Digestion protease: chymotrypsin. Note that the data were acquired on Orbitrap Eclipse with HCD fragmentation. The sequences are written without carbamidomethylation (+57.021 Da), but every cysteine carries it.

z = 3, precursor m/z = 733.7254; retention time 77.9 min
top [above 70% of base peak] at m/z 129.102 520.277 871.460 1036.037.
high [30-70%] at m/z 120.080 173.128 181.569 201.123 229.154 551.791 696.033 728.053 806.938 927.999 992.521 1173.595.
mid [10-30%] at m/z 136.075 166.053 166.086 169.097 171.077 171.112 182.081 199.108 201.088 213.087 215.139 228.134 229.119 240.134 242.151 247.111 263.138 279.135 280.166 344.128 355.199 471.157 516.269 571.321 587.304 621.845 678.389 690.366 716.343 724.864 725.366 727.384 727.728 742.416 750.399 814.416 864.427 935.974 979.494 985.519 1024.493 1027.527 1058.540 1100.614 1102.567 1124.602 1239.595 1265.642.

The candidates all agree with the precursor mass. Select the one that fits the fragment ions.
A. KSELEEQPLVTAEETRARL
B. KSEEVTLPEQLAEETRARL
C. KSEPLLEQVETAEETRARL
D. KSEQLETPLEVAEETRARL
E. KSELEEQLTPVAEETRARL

E.

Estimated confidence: very strong
Ions assigned:
1036.037 y18^2+
871.460 y15^2+
806.938 y14^2+
992.521 y17^2+
927.999 y16^2+
728.053 precursor-17^3+
742.416 y13^2+
621.845 y11^2+
678.389 y12^2+
727.728 precursor-18^3+
1124.602 y10-17
199.108 b2-17
1027.527 y18-17^2+
571.321 y10^2+
587.304 b5
1058.540 b9
716.343 b6